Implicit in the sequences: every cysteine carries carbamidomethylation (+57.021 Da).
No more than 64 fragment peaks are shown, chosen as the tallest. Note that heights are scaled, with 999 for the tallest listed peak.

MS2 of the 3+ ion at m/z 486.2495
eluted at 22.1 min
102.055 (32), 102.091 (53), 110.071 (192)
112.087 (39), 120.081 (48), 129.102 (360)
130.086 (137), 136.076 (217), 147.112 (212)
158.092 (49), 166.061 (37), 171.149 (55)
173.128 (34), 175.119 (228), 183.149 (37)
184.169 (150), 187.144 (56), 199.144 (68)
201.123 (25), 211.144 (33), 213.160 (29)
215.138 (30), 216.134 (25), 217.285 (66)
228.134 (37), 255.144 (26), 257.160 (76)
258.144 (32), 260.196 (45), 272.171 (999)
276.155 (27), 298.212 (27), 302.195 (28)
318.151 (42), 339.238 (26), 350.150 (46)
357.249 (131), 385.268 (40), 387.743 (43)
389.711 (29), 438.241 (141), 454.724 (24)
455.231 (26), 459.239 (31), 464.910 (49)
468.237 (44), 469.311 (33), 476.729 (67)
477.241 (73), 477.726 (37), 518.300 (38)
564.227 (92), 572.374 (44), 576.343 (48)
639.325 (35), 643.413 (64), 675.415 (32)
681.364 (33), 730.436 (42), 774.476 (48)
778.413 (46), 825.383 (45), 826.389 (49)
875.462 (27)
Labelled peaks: 129.102 = y1-H2O | 136.076 = imm(Y) | 147.112 = y1 | 130.086 = y1-NH3 | 357.249 = y3 | 564.227 = b4 | 643.413 = y6 | 260.196 = y2 | 572.374 = y5 | 112.087 = imm(R-NH3) | 102.055 = imm(E) | 339.238 = y3-H2O
Candidates:
1. MREM(ox)YSASKPLK (prob. 50%)
2. M(ox)REMYSASKPLK (prob. 45%)
The peaks do not settle the modification site.
Observed mass: 1455.727 Da

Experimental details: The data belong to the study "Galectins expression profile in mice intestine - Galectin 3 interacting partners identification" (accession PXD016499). The sample is from Mus musculus. The study asks whether glycolipid- and galectin-driven (GL-Lect) endocytosis operates in mouse intestinal enterocytes. Galectins in jejunum enterocyte lysates were enriched with lactose beads and identified by MS. His-tagged galectin-3 bound to jejunum (versus PBS alone) was pulled down with Ni-NTA to identify its binding partners. Experimental condition: strain: C57BL/6; material: jejunum enterocytes. Digestion of the proteins employed trypsin. Peptide fragmentation: HCD.